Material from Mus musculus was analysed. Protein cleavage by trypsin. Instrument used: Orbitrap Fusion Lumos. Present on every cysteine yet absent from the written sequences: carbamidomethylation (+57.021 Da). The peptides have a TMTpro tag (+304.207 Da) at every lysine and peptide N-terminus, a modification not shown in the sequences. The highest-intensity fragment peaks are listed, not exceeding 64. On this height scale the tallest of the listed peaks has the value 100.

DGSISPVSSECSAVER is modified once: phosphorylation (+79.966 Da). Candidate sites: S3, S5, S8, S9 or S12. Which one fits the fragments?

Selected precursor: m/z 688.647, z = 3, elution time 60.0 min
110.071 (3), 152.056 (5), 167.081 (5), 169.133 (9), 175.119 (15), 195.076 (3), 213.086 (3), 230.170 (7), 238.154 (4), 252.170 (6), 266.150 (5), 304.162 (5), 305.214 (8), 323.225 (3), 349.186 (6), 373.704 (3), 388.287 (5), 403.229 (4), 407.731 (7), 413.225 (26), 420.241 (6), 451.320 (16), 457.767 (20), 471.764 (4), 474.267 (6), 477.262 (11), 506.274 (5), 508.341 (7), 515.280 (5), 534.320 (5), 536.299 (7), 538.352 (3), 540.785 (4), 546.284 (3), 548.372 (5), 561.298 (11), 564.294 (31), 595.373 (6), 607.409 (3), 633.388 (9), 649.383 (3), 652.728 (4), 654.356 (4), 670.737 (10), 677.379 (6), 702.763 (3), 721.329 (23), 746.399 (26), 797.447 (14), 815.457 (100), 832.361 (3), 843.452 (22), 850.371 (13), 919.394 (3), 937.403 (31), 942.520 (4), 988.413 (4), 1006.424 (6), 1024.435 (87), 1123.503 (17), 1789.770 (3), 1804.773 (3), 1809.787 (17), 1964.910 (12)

Position of the modification: S5. Written out: DGSIS[Phospho]PVSSECSAVER. S5, not S3, is consistent with b3 at 564.294 and b4 at 677.379. S5 accounts for y9 at 1024.435 and y10 at 1123.503, which S8 cannot do. ion(s): y8 at 937.403, y9 at 1024.435 and y10 at 1123.503 | fits: S5 | does not fit: S9.

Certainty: 99%
Interpreted peaks: 175.12 y1 | 304.16 y2 | 305.21 whole tag | 403.23 y3 | 420.24 b1 | 474.27 y4 | 477.26 b2 | 536.30 a3 | 546.28 b3-H2O | 561.30 y5 | 564.29 b3 | 649.38 a4 | 677.38 b4 | 721.33 y6 | 746.40 b5-H3PO4 | 832.36 y7-H2O | 843.45 b6-H3PO4 | 850.37 y7 | 919.39 y8-H2O | 937.40 y8 | 942.52 b7-H3PO4 | 1006.42 y9-H2O | 1024.44 y9 | 1123.50 y10